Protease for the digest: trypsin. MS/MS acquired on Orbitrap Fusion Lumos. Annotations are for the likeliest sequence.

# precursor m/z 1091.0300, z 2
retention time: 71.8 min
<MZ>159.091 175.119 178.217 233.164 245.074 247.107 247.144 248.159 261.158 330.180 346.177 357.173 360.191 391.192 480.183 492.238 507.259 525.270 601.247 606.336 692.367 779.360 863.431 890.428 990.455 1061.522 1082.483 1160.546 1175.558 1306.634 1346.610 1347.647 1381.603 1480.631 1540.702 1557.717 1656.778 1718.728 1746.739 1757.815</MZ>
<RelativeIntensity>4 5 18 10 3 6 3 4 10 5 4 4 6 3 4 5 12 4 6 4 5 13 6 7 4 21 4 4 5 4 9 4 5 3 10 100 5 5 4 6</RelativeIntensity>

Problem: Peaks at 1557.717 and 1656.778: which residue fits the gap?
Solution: The observed gap, 99.061, agrees with the residue mass of valine (V), 99.068.

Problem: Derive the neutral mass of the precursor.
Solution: With 1.00728 as the proton mass, (m/z − 1.00728) × 2 = 2180.045 Da.

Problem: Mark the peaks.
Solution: 175.119 = y1, 391.192 = y3, 492.238 = y4, 692.367 = y6, 863.431 = y8, 1061.522 = y10, 1175.558 = y11, 1346.610 = y13, 1557.717 = y15, 779.360 = y15^2+, 1656.778 = y16, 1757.815 = y17, 261.158 = b2, 525.270 = b4, 1540.702 = y15-NH3, 507.259 = b4-H2O, 606.336 = b5-H2O, 233.164 = a2

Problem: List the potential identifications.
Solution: FLYTVPNGNNPTGNSLTSER
Confidence: 99%

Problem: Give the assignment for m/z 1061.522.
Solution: Identity of m/z 1061.522: y10 - the last 10 residues (PTGNSLTSER), charge 1+.

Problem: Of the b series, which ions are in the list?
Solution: b2 and b4.

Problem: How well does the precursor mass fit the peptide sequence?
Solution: The error is -2.0 ppm, given a calculated m/z of 1091.0322.